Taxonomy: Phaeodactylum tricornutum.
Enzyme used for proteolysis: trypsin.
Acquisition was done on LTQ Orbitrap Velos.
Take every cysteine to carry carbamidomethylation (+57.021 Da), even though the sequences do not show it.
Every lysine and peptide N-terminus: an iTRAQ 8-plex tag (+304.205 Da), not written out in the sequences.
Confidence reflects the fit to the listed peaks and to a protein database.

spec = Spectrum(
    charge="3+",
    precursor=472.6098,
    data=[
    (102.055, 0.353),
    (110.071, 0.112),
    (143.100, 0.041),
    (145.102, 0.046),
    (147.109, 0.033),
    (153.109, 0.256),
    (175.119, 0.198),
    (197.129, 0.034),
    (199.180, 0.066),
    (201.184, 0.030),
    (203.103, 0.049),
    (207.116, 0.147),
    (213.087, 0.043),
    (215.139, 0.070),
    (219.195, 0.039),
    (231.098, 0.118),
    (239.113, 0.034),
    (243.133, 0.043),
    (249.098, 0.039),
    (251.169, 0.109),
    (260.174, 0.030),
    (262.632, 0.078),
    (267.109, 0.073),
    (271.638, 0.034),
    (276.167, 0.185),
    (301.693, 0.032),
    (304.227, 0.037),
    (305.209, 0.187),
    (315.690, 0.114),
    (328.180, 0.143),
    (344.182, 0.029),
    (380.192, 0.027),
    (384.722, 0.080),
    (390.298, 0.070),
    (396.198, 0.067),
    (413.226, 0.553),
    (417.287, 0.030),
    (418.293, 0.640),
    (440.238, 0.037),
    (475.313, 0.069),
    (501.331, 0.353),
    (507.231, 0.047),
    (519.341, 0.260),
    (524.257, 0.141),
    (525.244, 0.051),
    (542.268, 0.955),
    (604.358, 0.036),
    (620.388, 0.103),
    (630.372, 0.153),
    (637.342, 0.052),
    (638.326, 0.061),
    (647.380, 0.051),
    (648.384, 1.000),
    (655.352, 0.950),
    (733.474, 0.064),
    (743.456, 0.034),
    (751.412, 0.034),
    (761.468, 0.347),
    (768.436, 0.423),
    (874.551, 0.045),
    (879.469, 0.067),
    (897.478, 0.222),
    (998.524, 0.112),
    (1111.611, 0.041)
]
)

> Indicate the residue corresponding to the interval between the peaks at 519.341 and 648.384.
A difference of 129.043 is observed; it matches glutamate (E), residue mass 129.043.

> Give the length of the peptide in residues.
Its length is 9 residues.

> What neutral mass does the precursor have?
The m/z less the proton mass (1.00728), all multiplied by 3, is 1414.808 Da.

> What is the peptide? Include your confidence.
{"LTELLEHTR": "99%"}

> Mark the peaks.
648.384 b3
542.268 y4
655.352 y5
418.293 b1
413.226 y3
768.436 y6
102.055 E immonium
501.331 b2-H2O
761.468 b4
519.341 b2
897.478 y7
175.119 y1
276.167 y2
630.372 b3-H2O
207.116 y3++
328.180 y5++
524.257 y4-H2O
231.098 int(TE)
998.524 y8
110.071 H immonium
620.388 a3
384.722 y6++
262.632 y4-H2O++
267.109 int(EH)
390.298 a1
215.139 int(EL-CO)
396.198 y3-NH3
879.469 y7-H2O
733.474 a4
638.326 y5-NH3
637.342 y5-H2O
525.244 y4-NH3
203.103 int(TE-CO)
874.551 b5
213.087 int(TE-H2O)
243.133 int(EL)
249.098 int(EH-H2O)
440.238 y7-H2O++
239.113 int(HT)
271.638 y4++
743.456 b4-H2O
751.412 y6-NH3
344.182 int(TEL)
380.192 int(LEH)

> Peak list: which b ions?
b1, b2, b3, b4 and b5.

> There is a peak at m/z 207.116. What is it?
Peak at m/z 207.116, assigned y3++: the last 3 residues (HTR), charge 2+.

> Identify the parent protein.
Uncharacterized protein (PHATRDRAFT_36403, B7G191), residues 74 to 82.

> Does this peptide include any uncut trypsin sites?
No, none.